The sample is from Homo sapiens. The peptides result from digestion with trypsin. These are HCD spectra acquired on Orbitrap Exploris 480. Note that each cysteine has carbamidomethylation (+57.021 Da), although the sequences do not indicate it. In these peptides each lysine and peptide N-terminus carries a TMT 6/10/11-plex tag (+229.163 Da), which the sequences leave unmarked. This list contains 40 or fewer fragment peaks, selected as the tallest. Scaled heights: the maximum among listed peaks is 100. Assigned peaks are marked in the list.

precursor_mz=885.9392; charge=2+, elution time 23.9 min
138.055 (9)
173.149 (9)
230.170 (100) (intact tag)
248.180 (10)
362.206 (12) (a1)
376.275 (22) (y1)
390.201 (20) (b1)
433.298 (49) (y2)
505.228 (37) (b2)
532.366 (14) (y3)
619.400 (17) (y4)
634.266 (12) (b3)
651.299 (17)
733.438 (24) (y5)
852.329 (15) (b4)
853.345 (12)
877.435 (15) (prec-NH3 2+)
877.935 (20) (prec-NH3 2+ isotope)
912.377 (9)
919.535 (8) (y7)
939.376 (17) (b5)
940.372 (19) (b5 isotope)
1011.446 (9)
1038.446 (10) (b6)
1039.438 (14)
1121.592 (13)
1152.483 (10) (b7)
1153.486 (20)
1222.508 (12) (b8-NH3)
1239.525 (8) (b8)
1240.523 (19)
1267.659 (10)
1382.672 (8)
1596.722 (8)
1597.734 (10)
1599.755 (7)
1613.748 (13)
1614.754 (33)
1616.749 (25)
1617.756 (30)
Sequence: CDEW(diox)SVNSVGK (90%)
PTMs: dioxidation on W4; Molecular formula: C69[13C]8H121N17[15N]2O26S; Calculated mass: 1769.8660 Da; Precursor mass error: -1.2 ppm; Intensity explained: 61%; Backbone bonds with an ion: 10 of 10; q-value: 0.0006; Source protein: Serotransferrin (TF, P02787); Protein positions: 374-384; Taxon: Homo sapiens; Measured neutral mass: 1769.864 Da; Order taken from the database: none